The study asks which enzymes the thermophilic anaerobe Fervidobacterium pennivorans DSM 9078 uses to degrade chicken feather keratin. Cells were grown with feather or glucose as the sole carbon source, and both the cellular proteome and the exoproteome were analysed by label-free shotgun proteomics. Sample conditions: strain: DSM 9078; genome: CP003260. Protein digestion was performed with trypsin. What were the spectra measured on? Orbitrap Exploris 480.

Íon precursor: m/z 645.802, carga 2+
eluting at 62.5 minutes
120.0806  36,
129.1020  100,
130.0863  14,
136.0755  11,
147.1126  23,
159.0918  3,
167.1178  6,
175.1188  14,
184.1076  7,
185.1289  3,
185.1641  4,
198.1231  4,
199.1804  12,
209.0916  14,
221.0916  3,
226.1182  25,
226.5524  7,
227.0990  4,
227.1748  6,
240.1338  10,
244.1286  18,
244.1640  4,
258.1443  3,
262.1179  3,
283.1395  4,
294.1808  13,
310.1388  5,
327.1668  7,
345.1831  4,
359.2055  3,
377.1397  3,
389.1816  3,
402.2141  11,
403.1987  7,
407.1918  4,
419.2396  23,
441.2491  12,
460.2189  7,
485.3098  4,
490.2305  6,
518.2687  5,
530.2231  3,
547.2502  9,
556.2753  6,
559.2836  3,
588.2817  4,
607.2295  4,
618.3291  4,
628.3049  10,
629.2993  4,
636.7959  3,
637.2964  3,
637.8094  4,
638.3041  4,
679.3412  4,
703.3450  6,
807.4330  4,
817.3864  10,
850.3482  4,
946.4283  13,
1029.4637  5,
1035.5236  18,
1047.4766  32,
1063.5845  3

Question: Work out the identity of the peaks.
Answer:
147.1126,y1
294.1808,y2
441.2491,y3
556.2753,y4
703.3450,y5
817.3864,y6
946.4283,y7
1047.4766,y8
244.1286,b2
850.3482,b7
129.1020,y1-H2O
130.0863,y1-NH3
1029.4637,y8-H2O
226.1182,b2-H2O
227.0990,b2-NH3
327.1668,b3-H2O
636.7959,precursor-H2O++
120.0806,imm(F)
637.2964,precursor-H2O++ isotope

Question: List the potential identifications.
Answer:
#1 DKTENFDFFK - 99%

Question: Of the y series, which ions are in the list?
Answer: y1, y2, y3, y4, y5, y6, y7 and y8.

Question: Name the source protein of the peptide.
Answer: Lysine--tRNA ligase (lysS, H9UDF1), residues 88 to 97.